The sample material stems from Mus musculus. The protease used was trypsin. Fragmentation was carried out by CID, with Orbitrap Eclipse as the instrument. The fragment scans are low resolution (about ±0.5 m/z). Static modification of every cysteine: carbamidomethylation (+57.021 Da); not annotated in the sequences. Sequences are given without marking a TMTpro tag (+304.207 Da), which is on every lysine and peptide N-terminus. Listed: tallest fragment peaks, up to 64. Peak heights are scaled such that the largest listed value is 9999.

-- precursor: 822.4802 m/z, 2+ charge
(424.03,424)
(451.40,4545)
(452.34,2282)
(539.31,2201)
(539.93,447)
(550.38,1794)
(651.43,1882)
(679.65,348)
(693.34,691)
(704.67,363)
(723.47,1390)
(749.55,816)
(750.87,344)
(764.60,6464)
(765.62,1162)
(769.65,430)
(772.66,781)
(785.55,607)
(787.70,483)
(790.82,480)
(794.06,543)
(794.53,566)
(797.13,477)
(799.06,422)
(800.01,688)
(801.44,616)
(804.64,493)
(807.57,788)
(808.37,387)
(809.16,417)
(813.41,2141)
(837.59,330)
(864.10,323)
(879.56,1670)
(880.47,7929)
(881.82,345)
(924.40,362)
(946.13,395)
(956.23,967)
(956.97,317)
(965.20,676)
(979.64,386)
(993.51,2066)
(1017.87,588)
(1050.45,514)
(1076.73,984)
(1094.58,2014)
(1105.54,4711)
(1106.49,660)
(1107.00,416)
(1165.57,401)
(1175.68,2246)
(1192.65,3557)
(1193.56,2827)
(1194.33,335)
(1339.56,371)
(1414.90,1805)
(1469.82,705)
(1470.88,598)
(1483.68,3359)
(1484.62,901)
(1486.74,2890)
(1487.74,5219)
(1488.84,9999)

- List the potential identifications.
  FSPEDLTVK (confidence 99%)

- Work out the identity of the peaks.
  y1+ +K = 451.40; y2+ +V = 550.38; y3+ +T = 651.43; y4+ +L = 764.60; y5+ +D = 879.56; y7+ +PE = 1105.54; y8+ +S = 1192.65; b1+ +F = 452.34; b2+ +S = 539.31; b5+ +PED = 880.47; b6+ +L = 993.51; b7+ +T = 1094.58; b8-H2O+ or y8-NH3+ = 1175.68; precursor-H2O++ = 813.41; y4+ 13C = 765.62; y7+ 13C = 1106.49

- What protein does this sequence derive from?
  Alpha-crystallin A chain (Cryaa, P24622), residues 103 to 111.

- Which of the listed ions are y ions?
  y1, y2, y3, y4, y5, y7 and y8.

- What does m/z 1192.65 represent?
  The signal at m/z 1192.65 is annotated y8+: the last 8 residues (SPEDLTVK), charge 1+.